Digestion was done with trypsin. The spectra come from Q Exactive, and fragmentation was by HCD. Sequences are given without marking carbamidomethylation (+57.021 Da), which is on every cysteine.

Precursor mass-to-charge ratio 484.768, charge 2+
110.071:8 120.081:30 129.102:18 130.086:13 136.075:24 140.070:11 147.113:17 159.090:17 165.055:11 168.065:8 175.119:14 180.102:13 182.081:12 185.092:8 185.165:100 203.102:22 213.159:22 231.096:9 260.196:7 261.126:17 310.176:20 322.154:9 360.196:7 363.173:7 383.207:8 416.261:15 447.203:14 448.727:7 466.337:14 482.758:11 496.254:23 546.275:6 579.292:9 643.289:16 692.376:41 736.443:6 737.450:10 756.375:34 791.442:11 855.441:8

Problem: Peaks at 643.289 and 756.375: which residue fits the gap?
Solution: The gap amounts to 113.086; the matching residue is leucine or isoleucine (L/I) at residue mass 113.084.

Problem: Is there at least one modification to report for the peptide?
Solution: Yes, list oxidation on M4.

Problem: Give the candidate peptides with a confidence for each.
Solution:
1. LVLM(ox)WYK [firm]

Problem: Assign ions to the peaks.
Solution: 129.102: y1-H2O; 130.086: y1-NH3; 136.075: Y immonium; 147.113: y1; 159.090: W immonium; 185.165: a2; 213.159: b2; 261.126: LM(ox) internal; 310.176: y2; 360.196: VLM(ox) internal; 447.203: LM(ox)W internal; 496.254: y3; 546.275: VLM(ox)W internal; 579.292: y4-CH4SO; 643.289: y4; 692.376: y5-CH4SO; 756.375: y5; 791.442: y6-CH4SO; 855.441: y6

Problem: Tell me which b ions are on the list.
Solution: b2.